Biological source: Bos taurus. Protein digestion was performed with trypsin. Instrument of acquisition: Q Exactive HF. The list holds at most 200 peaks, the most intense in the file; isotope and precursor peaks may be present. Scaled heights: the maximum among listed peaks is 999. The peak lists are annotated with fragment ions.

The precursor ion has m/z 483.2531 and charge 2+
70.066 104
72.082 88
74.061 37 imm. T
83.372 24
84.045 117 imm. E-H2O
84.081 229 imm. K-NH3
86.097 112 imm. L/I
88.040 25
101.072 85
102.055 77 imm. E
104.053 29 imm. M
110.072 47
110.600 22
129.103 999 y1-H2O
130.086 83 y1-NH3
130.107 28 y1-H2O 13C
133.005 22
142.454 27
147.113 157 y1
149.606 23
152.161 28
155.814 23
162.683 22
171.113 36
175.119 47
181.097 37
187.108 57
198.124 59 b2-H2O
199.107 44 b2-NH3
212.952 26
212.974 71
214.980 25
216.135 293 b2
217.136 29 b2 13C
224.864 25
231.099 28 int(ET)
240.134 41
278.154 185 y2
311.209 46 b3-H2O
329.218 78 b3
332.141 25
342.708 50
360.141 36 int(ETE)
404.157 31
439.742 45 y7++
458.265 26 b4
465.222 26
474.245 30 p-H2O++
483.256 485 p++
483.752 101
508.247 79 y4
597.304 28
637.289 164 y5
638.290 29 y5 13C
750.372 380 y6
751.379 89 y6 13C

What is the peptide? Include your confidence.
{"SKIETEMK": "90%"}